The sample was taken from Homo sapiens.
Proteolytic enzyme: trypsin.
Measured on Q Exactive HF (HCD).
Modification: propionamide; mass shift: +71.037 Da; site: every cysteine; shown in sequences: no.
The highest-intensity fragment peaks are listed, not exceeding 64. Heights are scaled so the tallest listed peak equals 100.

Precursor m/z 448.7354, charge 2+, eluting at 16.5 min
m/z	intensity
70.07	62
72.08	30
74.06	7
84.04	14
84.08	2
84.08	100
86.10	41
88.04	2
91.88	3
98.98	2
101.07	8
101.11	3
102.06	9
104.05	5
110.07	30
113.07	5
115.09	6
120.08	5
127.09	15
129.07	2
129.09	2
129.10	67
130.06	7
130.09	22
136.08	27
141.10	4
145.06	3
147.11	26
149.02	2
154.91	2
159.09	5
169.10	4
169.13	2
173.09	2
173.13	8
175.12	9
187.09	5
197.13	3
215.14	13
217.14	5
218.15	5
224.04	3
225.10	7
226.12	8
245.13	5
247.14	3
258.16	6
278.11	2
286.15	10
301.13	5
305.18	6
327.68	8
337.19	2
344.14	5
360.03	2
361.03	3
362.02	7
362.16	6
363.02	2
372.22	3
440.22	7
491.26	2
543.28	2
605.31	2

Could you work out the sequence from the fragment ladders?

For the precursor at m/z 448.7354 in charge state 2+, the neutral mass is 895.456 Da.

y series, reading in from the C-terminus, initial value water plus a proton (19.018):
y1 147.11: +128.09 = K
y2 218.15: +71.04 = A
y3 305.18: +87.03 = S
y4 491.26: +186.08 = W
y5 605.31: +114.05 = N
The last y ion falls 291.15 short of MH+, which corresponds to a gap that could be K + Y

Partial sequence: <gap 291.15>NWSAK.

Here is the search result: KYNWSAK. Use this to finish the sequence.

KY weighs 291.158, for the gap of 291.15.
Calculated mass 895.455 Da; observed 895.456 Da.

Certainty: high
Annotated peaks: 84.08 immonium K-17, 101.11 a1, 129.10 y1-18, 130.09 y1-17, 136.08 immonium Y, 147.11 y1, 159.09 immonium W, 218.15 y2, 305.18 y3, 440.22 precursor-17^2, 491.26 y4, 605.31 y5